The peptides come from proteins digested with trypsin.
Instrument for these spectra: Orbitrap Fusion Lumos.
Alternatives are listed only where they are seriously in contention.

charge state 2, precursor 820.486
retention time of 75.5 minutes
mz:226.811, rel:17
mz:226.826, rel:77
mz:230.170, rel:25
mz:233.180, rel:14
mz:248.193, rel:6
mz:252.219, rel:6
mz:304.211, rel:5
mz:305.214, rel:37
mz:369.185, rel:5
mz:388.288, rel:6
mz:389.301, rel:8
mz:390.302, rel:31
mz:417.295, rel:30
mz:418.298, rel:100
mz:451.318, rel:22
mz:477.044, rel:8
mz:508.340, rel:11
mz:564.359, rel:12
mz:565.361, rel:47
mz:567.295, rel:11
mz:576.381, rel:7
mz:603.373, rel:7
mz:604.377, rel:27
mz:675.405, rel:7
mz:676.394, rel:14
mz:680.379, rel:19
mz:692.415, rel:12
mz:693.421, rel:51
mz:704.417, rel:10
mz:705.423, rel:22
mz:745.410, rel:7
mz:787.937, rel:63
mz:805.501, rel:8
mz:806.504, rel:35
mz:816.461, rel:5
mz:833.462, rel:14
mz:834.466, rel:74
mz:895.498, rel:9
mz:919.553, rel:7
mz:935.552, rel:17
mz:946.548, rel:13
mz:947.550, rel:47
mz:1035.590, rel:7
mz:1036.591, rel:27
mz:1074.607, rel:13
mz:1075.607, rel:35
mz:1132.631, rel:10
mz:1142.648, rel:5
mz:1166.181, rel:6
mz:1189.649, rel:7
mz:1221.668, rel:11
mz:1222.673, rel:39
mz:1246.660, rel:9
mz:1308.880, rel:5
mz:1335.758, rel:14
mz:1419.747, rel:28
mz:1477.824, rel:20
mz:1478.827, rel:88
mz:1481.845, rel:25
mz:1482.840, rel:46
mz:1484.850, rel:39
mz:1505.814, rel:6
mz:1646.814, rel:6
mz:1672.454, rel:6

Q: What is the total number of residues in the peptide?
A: Peptide length = 9 residues.

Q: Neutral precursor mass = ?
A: 1638.957 Da, obtained as 2 × (m/z − 1.00728).

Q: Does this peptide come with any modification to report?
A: Yes, record a TMTpro tag on the N-terminus and a TMTpro tag on K9.

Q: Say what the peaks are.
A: 418.298 -> b1 | 834.466 -> b4 | 693.421 -> y4 | 947.550 -> b5 | 565.361 -> y3 | 1222.673 -> y8 | 305.214 -> whole tag | 806.504 -> y5 | 1075.607 -> b6 | 390.302 -> a1 | 1036.591 -> y7 | 604.377 -> b2 | 451.318 -> y1 | 705.423 -> b3 | 935.552 -> y6 | 676.394 -> y4-NH3 | 508.340 -> y2 | 1132.631 -> b7 | 675.405 -> y4-H2O | 576.381 -> a2 | 1189.649 -> b8 | 919.553 -> a5 | 816.461 -> b4-H2O

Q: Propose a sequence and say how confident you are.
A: (tmtpro)-LWTEIQGGK(tmtpro)
Match probability: 0.99
Lower-ranked matches: n/a

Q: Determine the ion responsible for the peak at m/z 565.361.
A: m/z 565.361 = y3; the last 3 residues (GGK), charge 1+.

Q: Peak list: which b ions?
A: b1, b2, b3, b4, b5, b6, b7 and b8.

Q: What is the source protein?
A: DapD protein (dapD, Q6MM68), residues 8 to 16.